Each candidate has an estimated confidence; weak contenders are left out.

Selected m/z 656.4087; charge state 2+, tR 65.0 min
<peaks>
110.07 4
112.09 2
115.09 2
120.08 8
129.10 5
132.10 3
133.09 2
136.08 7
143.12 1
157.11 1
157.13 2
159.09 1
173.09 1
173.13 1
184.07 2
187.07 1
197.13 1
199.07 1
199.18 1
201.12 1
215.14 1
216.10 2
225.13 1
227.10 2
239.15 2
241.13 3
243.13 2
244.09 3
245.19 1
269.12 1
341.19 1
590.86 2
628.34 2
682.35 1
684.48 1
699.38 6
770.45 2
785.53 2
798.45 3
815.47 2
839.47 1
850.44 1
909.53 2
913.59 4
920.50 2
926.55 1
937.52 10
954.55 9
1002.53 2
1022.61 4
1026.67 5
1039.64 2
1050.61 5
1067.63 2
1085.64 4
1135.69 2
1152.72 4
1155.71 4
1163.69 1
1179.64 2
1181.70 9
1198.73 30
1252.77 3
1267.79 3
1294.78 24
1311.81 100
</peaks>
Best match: REIQTAVRLLL, probability 99%
Modifications: none
Calculated monoisotopic mass: 1310.8034 Da
Matched intensity: 53%
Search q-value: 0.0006
Observed mass: 1310.803 Da
Order not shown by the fragments: none
Identified fragments:
imm(R-NH3)	112.09
y1	132.10
y2	245.19
b2-NH3	269.12
b6-H2O++	341.19
b10++	590.86
b5	628.34
b6-NH3	682.35
y6	684.48
b6	699.38
a7	770.45
y7	785.53
b7	798.45
y8	913.59
a8	926.55
b8-NH3	937.52
b8	954.55
y9	1026.67
a9	1039.64
b9-NH3	1050.61
b9	1067.63
y10	1155.71
b10-NH3	1163.69
p	1311.81

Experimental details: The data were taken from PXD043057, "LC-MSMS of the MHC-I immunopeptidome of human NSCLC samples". In terms of species, the sample is from Homo sapiens. Sample details: material: lung tumor tissue; clinical group: non-small cell lung carcinoma; extract: MHC class I immunoprecipitation (W6/32), eluted peptides. Enzyme field: none; sample not digested. Run on orbitrap.